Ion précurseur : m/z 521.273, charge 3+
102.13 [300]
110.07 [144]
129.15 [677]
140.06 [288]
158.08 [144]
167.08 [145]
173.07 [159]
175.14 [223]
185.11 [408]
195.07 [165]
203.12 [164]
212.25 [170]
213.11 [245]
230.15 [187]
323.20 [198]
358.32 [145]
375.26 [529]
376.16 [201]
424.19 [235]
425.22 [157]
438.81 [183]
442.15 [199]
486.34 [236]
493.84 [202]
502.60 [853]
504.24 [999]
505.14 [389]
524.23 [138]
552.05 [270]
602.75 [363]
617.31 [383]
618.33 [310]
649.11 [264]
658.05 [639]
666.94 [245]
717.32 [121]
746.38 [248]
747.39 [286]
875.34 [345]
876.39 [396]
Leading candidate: ETQTVKEELESLR, 99%
Matched intensity: 50%
Cleavages seen: 10 of 12
Peak annotations: [(102.13, "a1"), (158.08, "y1-17"), (175.14, "y1"), (203.12, "a2"), (213.11, "b2-18"), (375.26, "y3"), (442.15, "b4-18"), (486.34, "y4-18"), (502.60, "y8^2"), (504.24, "y4"), (505.14, "y4 iso1"), (552.05, "y9^2"), (602.75, "y10^2"), (617.31, "y5"), (717.32, "y12^2"), (746.38, "y6"), (875.34, "y7")]

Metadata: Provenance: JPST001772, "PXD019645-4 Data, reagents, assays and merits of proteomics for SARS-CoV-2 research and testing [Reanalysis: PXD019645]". The enzyme used for digestion was trypsin. The instrument was Orbitrap Fusion Lumos. Expect fragment mass errors of up to 0.5 m/z.